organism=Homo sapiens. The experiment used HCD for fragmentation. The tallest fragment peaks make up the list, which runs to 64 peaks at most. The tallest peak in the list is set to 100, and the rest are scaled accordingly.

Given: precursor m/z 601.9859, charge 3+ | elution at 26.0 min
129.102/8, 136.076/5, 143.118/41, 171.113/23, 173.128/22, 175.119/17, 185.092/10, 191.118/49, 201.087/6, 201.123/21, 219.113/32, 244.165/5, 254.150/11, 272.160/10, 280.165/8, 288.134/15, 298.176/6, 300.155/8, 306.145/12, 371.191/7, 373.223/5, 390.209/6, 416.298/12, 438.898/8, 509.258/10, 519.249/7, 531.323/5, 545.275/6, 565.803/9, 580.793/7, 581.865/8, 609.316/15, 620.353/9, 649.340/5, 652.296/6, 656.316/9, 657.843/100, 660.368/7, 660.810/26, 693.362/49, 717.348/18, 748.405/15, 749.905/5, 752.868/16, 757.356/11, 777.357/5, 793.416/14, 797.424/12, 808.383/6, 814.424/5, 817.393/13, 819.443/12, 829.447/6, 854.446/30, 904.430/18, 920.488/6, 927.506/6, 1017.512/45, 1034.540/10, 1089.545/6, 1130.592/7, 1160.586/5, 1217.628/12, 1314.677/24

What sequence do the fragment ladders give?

The precursor at m/z 601.9859, charge 3+, has a neutral mass of 1802.936 Da.

y series, C-terminal end first, starting from the mass of water plus a proton (19.018):
y1 175.119: +156.101 = R
y3 416.298: +241.179 = a gap consistent with K + L/I
y4 531.323: +115.025 = D
y5 660.368: +129.045 = E
y6 797.424: +137.056 = H
y7 854.446: +57.022 = G
y8 1017.512: +163.066 = Y
y9 1130.592: +113.080 = L/I
y10 1217.628: +87.036 = S
y11 1314.677: +97.049 = P
From the last y ion to the intact peptide (MH+): 489.27 = an open gap

Beginning at a proton (1.007), read the b ions from the N-terminus:
b2 219.113: +218.106 = a gap consistent with A + F
b3 306.145: +87.032 = S

Joining the ladders at b 306.145 and y 1314.677: 184.13 = a gap consistent with A + L/I

The steps fix {218.106}S{184.13}PSLYGHED{241.179}R, where a mass stands for residues that they leave open. L = Leu or Ile.

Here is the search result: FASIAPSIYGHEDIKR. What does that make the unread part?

Gap 218.106 -> FA (218.106)
Gap 184.13 -> IA (184.121)
Gap 241.179 -> IK (241.179)
Total: 1802.932 Da calculated, 1802.936 Da from the precursor.

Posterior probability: 0.99
Matched peaks: y1 = 175.119; y3 = 416.298; y4 = 531.323; y5 = 660.368; y6 = 797.424; y7 = 854.446; y8 = 1017.512; y8(2+) = 509.258; y9 = 1130.592; y9(2+) = 565.803; y10 = 1217.628; y10(2+) = 609.316; y11 = 1314.677; y11(2+) = 657.843; y12(2+) = 693.362; y13(2+) = 749.905; y14(2+) = 793.416; b2 = 219.113; b3 = 306.145; y6-H2O(2+) = 390.209; b3-H2O = 288.134; a2 = 191.118; int(SI-CO) = 173.128; int(PS) = 185.092; int(SI) = 201.123; int(ASI-H2O) = 254.150; int(ASI) = 272.160; int(PSI-H2O) = 280.165; int(PSI) = 298.176; Imm-Y = 136.076